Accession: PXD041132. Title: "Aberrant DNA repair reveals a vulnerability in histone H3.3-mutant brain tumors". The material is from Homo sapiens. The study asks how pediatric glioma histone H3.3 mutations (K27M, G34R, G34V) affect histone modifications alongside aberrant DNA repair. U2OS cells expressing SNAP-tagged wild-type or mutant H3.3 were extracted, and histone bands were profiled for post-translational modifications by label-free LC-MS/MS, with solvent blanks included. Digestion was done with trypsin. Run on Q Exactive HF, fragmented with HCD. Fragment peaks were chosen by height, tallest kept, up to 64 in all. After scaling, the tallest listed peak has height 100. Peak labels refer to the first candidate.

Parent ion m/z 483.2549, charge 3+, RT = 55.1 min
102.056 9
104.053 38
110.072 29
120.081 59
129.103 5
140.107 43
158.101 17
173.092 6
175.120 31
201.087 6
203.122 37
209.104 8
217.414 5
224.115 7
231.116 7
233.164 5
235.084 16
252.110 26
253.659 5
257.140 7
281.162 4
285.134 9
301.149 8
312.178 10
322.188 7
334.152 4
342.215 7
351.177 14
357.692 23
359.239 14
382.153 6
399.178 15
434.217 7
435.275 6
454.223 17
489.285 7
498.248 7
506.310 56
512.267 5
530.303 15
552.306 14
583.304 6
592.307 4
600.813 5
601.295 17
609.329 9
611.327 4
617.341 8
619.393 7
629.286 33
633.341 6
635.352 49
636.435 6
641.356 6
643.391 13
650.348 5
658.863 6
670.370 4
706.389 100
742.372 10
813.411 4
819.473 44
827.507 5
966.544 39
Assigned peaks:
  102.056 E immonium
  104.053 M immonium
  110.072 H immonium
  120.081 F immonium
  173.092 int. AE-CO
  175.120 y1
  201.087 int. AE
  203.122 a2
  224.115 int. NH-CO
  231.116 b2
  252.110 int. NH
  253.659 y3^2+
  257.140 int. HF-CO
  285.134 int. HF
  342.215 y2-NH3
  351.177 int. VNH
  359.239 y2
  399.178 int. NHF
  489.285 y3-NH3
  498.248 int. VNHF
  506.310 y3
  552.306 y8^2+
  600.813 y9-NH3^2+
  601.295 a5
  609.329 y9^2+
  617.341 y4-H2O
  629.286 b5
  635.352 y4
  650.348 y10-NH3^2+
  658.863 y10^2+
  706.389 y5
  742.372 b6
  813.411 b7
  819.473 y6
  966.544 y7
Sequence: MVNHFIAEFK[Propionyl]R [0.90]
PTMs: propionylation on K10
Formula: C67H102N18O16S
Calculated mass: 1446.7442 Da
Precursor error: -0.9 ppm
Intensity explained: 73%
Backbone bonds with an ion: 10 of 10
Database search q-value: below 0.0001
Protein: Heat shock cognate 71 kDa protein (HSPA8, P11142)
Protein positions: 237-247
Taxon: Homo sapiens
Order not shown by the fragments: none